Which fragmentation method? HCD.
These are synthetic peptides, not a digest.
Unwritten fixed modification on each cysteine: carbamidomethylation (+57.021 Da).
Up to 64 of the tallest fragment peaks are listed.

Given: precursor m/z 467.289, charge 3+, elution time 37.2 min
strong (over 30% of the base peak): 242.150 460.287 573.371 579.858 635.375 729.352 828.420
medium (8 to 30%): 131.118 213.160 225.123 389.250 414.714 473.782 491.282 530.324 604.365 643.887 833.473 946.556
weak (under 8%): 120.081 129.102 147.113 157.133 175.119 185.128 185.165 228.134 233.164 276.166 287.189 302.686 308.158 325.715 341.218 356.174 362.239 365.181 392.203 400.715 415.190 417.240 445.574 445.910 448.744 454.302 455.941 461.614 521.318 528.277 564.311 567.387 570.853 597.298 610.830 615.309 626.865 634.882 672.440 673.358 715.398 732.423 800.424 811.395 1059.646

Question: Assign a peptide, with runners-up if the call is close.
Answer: LQVLLTQIESKK, probability 0.99

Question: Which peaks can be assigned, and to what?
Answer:
  147.113 y1 +K
  362.239 y3 +SK
  491.282 y4 +E
  604.365 y5 +I
  302.686 y5 2+
  732.423 y6 +Q
  833.473 y7 +T
  417.240 y7 2+
  946.556 y8 +L
  473.782 y8 2+
  1059.646 y9 +L
  530.324 y9 2+
  579.858 y10 2+ +V
  643.887 y11 2+ +Q
  242.150 b2 +LQ
  341.218 b3 +V
  454.302 b4 +L
  567.387 b5 +L
  129.102 y1-H2O
  715.398 y6-NH3
  521.318 y9-H2O 2+
  570.853 y10-H2O 2+
  634.882 y11-H2O 2+
  635.375 y11-NH3 2+
  225.123 b2-NH3
  461.614 p-NH3 3+
  185.165 int. VL-CO
  213.160 int. VL
  228.134 int. QV